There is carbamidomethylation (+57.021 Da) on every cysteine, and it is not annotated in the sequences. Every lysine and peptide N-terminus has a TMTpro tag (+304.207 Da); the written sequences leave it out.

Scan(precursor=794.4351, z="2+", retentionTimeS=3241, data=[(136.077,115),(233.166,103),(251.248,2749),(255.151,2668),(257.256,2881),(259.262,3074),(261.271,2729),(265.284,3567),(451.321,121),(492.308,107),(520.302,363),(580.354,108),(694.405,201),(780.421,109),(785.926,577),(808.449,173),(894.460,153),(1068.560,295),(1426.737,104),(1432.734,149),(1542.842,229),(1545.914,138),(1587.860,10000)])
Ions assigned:
| m/z | ion |
|---|---|
| 451.321 | y1 |
| 580.354 | y2 |
| 694.405 | y3 |
| 808.449 | y4 |
| 1068.560 | y6 |
| 520.302 | b3 |
| 780.421 | b5 |
| 894.460 | b6 |
| 492.308 | a3 |
| 785.926 | parent-NH3^2 |
| 1587.860 | parent |
| 136.077 | immonium Y |
ID: GGTPYNNEK 0.90
Elemental formula: C57[13C]14H112N14[15N]4O22
Precursor mass error: +0.4 ppm
Protein: Cation-independent mannose-6-phosphate receptor (Igf2r, A0A8C2MX50)
Position in protein: 711-719
Stretches of unproven order: G1-T3, P4-Y5

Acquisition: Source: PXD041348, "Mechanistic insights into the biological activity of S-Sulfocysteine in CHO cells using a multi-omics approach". Species of origin: Cricetulus griseus. Experimental condition: run type: fraction series; strain: CHO-K1 GS; material: cells; extract: tryptic peptides, high pH reversed-phase fraction; fraction: fraction 2. Protease for the digest: trypsin. Instrument | timsTOF Pro.